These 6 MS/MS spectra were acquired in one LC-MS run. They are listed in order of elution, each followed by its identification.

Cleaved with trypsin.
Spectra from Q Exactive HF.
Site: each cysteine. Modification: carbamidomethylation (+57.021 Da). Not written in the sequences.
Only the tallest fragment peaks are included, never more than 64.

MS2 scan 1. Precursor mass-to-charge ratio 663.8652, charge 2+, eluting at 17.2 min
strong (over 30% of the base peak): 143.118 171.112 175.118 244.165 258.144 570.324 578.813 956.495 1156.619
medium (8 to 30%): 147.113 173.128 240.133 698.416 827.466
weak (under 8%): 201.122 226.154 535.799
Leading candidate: AVSLEEKPTQPK
Confidence: 0.99
Formula: C58H99N15O20
Precursor error: -2.4 ppm
Observed mass: 1325.716 Da
Order not shown by the fragments: A1-V2, P8-Q10
Fragment annotation: 143.12 -> a2, 147.11 -> y1, 171.11 -> b2, 173.13 -> internal-SL-28, 201.12 -> internal-SL, 226.15 -> y2-18, 240.13 -> b3-18, 244.17 -> y2, 258.14 -> b3, 570.32 -> y5, 578.81 -> y10^2+, 698.42 -> y6, 827.47 -> y7, 956.50 -> y8, 1156.62 -> y10

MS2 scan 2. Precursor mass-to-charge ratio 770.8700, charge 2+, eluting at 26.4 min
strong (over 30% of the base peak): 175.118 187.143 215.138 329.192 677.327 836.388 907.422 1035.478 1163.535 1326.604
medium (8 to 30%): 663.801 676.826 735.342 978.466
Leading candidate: TIYGAGAATYNEPGR
Confidence: 0.99
Formula: C67H101N19O23
Precursor error: -4.1 ppm
Observed mass: 1539.725 Da
Order not shown by the fragments: T1-I2, G4-A5, Y10-E12, P13-G14
Fragment annotation: 175.12 -> y1, 187.14 -> a2, 215.14 -> b2, 329.19 -> y3, 663.80 -> y13^2+, 735.34 -> y6, 836.39 -> y7, 907.42 -> y8, 978.47 -> y9, 1035.48 -> y10, 1163.54 -> y12, 1326.60 -> y13

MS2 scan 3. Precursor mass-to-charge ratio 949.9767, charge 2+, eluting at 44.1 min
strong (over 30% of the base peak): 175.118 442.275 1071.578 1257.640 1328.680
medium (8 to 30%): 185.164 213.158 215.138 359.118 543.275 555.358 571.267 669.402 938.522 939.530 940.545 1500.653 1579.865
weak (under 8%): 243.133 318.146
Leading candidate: IVDNEAGESTDVNLPGIR
Confidence: 0.90
Formula: C79H131N23O31
Precursor error: +0.4 ppm
Observed mass: 1897.939 Da
Order not shown by the fragments: I1-V2, D3-E5, G7-E8, S9-V12, P15-I17
Fragment annotation: 175.12 -> y1, 185.16 -> a2, 213.16 -> b2, 359.12 -> internal-DNE, 442.28 -> y4, 543.28 -> a5, 555.36 -> y5, 571.27 -> b5, 669.40 -> y6, 1071.58 -> y10, 1257.64 -> y12, 1328.68 -> y13

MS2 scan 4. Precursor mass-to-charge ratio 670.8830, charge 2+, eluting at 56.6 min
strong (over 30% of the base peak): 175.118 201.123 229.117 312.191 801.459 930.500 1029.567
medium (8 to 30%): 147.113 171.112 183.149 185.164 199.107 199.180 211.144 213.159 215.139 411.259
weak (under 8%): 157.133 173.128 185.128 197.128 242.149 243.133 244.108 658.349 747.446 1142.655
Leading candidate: TPIVEPTPLFAR
Confidence: 0.90
Formula: C63H101N15O17
Precursor error: +1.1 ppm
Observed mass: 1339.751 Da
Order not shown by the fragments: T1-P2, P6-A11
Fragment annotation: 171.11 -> a2, 175.12 -> y1, 183.15 -> internal-PI-28, 185.16 -> internal-IV-28, 199.11 -> b2, 201.12 -> internal-VE-28, 211.14 -> internal-PI, 213.16 -> internal-IV, 229.12 -> internal-VE, 312.19 -> b3, 411.26 -> b4, 801.46 -> y7, 930.50 -> y8, 1029.57 -> y9, 1142.66 -> y10

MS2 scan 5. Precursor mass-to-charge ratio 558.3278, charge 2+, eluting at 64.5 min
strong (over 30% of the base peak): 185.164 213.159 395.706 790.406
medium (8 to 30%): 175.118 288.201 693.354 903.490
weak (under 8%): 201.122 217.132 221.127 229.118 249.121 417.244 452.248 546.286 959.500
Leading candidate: LVIPFEELR
Confidence: 0.99
Formula: C53H86N12O14
Precursor error: +2.2 ppm
Observed mass: 1114.641 Da
Order not shown by the fragments: L1-V2
Fragment annotation: 175.12 -> y1, 185.16 -> a2, 213.16 -> b2, 288.20 -> y2, 395.71 -> y6^2+, 417.24 -> y3, 452.25 -> y7^2+, 546.29 -> y4, 693.35 -> y5, 790.41 -> y6, 903.49 -> y7

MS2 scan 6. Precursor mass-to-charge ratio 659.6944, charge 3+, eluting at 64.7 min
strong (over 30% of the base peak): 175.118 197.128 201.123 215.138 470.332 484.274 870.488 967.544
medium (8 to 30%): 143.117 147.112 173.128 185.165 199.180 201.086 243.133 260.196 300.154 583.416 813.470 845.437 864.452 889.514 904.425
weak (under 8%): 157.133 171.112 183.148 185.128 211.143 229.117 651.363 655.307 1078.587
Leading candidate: ELLSKYEFPGDDLPIIK
Confidence: 0.99
Formula: C93H145N19O28
Precursor error: +5.4 ppm
Observed mass: 1976.061 Da
Order not shown by the fragments: E1-L2, L3-F8, P14-I15
Fragment annotation: 147.11 -> y1, 173.13 -> internal-LS-28, 183.15 -> internal-LP-28, 201.12 -> internal-LS, 211.14 -> internal-LP, 215.14 -> a2, 229.12 -> internal-DL, 243.13 -> b2, 260.20 -> y2, 470.33 -> y4, 484.27 -> y9^2+, 583.42 -> y5, 813.47 -> y7, 845.44 -> b7-18, 870.49 -> y8, 967.54 -> y9